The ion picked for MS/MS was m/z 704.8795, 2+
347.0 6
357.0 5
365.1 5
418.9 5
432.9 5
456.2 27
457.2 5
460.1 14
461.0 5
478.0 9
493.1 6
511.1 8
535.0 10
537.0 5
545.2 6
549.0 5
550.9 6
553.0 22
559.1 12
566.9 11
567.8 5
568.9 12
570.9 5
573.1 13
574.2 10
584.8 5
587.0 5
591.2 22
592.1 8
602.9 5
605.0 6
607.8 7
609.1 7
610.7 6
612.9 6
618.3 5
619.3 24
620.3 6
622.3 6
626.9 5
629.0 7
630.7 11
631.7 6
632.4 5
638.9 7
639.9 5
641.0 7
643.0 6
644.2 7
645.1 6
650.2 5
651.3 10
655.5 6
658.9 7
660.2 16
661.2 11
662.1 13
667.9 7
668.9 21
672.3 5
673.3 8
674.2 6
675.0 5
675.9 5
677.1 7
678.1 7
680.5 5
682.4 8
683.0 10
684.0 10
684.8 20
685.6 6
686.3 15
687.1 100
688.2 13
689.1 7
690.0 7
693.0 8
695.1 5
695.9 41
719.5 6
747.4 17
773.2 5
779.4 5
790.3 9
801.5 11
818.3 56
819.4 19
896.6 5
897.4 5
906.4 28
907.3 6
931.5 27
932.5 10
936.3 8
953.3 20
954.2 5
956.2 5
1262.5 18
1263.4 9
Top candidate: M(+31.99)NSLIAQYPLVK, highly likely, 85%
Modifications: dioxidation on M1
Theoretical neutral mass: 1407.7432 Da
Error: +0.9 ppm
Backbone bonds with an ion: 6 of 11
Organism: Escherichia coli
Assigned peaks:
y7	818.3
precursor-18^2+	695.9
y4	456.2
y8	931.5
y5	619.3
b5	591.2
b8	953.3
y7 13C	819.4
b11	1262.5
y6	747.4
b4-18	460.1
b6	662.1
b5-18	573.1
y8 13C	932.5
b7	790.3
b11 13C	1263.4
b4	478.0
b5 13C	592.1
b8-17	936.3
b6-18	644.2
y5 13C	620.3
b3-18	347.0
b7-17	773.2
b8 13C	954.2
y4 13C	457.2

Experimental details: The specimen is from Escherichia coli. Sample conditions: method: C18 nanoLC, Orbitrap Fusion Lumos, positive mode, DDA CID. Protease for the digest: trypsin. Fragmentation | CID. Fragment m/z values are accurate only to about 0.5.